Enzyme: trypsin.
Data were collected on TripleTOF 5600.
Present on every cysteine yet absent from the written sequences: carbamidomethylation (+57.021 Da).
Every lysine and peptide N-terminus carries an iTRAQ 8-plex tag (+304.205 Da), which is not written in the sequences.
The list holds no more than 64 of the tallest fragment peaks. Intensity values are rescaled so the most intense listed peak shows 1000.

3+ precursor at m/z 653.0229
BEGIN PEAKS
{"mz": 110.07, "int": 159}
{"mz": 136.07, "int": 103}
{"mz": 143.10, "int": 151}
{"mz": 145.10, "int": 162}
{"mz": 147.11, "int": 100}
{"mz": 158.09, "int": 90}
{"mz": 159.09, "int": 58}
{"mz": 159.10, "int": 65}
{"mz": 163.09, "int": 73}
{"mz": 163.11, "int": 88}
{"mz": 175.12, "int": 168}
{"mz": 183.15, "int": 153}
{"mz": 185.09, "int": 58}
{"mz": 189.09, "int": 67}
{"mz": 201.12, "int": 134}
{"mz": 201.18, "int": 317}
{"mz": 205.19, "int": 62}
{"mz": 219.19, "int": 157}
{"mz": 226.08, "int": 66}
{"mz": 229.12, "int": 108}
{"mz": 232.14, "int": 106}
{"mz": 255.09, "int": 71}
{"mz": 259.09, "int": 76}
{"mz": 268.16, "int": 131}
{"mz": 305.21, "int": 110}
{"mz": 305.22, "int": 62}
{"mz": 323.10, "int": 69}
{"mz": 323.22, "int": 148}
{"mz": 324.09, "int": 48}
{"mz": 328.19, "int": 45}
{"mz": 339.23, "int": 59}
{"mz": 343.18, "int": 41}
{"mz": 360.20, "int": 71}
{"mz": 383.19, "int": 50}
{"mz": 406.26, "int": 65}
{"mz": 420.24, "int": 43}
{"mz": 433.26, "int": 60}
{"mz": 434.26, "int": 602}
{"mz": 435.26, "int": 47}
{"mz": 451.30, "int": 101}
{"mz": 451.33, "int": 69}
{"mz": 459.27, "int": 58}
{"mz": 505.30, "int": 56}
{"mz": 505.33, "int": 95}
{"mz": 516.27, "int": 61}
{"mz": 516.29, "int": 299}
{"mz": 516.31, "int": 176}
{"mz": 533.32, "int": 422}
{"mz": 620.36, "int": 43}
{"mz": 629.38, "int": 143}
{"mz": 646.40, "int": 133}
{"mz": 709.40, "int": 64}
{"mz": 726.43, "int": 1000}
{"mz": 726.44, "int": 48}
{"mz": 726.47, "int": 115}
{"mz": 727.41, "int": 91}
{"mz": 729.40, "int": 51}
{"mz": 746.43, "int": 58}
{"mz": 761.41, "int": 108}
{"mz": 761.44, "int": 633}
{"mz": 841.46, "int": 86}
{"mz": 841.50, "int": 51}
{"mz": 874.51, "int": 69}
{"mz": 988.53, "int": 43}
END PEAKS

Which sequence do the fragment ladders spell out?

Neutral mass 1956.047 Da (precursor m/z 653.0229, 3+).

y series, read from the C-terminus, beginning at water plus a proton (19.018):
y1 175.12: +156.10 = R
y2 232.14: +57.02 = G
y3 360.20: +128.06 = Q
y4 459.27: +99.07 = V
y5 516.29: +57.02 = G
y6 629.38: +113.09 = L/I
y7 726.43: +97.05 = P
y8 841.46: +115.03 = D
Beyond the last y ion, up to the whole peptide (MH+): 1115.59 = a stretch of undetermined residues

b ladder, read from the N-terminal end, beginning with a proton (1.007):
b1 434.26: +433.25 = E with the terminal +304.21
b2 533.32: +99.06 = V
b3 646.40: +113.08 = L/I
b4 761.44: +115.04 = D
b5 874.51: +113.07 = L/I

The complement of y 841.46 lies 242.09 from b 874.51: maybe N + Q; order not shown

Partial sequence: EVLDL[242.09 Da]DPLGVQGR. L = Leu or Ile.

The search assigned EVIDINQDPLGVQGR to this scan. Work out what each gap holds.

242.09 Da is NQ, whose residues add up to 242.102.
Total: 1956.058 Da calculated, 1956.047 Da from the precursor.

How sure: almost certain
Peak labels:
- y7, 726.43
- b4, 761.44
- b1, 434.26
- b2, 533.32
- y5, 516.29
- y1, 175.12
- y6, 629.38
- internal-ID-CO, 201.12
- b3, 646.40
- internal-ID, 229.12
- y2, 232.14
- a2, 505.33
- y1-NH3, 158.09
- y8, 841.46
- y3, 360.20
- b5, 874.51
- a1, 406.26
- y7-NH3, 709.40
- y4, 459.27
- internal-DPLG, 383.19
- y3-NH3, 343.18